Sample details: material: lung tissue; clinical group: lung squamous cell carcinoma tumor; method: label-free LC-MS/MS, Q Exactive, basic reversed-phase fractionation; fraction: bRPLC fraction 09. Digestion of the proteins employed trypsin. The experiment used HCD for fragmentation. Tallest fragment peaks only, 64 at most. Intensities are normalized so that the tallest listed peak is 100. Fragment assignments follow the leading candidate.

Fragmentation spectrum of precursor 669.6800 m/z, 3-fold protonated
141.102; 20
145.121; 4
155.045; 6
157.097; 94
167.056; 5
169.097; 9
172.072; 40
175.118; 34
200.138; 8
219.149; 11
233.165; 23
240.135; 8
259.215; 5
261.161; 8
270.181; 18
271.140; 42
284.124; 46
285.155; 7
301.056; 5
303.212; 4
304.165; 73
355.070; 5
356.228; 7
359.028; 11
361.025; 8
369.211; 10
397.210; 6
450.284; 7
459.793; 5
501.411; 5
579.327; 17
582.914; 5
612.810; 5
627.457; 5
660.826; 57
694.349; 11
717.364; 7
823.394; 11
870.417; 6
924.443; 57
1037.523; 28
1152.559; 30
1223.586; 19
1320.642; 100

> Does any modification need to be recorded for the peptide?
Yes, specifically carbamylation on the N-terminus.

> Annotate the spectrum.
141.102 = internal PA-CO | 157.097 = b1 | 169.097 = internal PA | 172.072 = internal GN | 175.118 = y1 | 271.140 = internal VGN | 284.124 = internal PAD | 285.155 = internal GNL | 303.212 = y2 | 304.165 = b2 | 397.210 = internal LPAD | 450.284 = y3 | 579.327 = y4 | 660.826 = y11 2+ | 694.349 = y5 | 717.364 = y12 2+ | 823.394 = y6 | 924.443 = y7 | 1037.523 = y8 | 1152.559 = y9 | 1223.586 = y10 | 1320.642 = y11

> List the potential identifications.
[+43.0058]-LFVGNLPADITEDEFKR (0.99)

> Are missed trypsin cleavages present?
Total missed: 1 (after K16).

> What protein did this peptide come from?
Splicing factor, proline- and glutamine-rich (SFPQ, P23246), residues 299 to 315.

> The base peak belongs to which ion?
m/z: 1320.642 | Ion: y11 | Description: the last 11 residues (PADITEDEFKR), charge 1+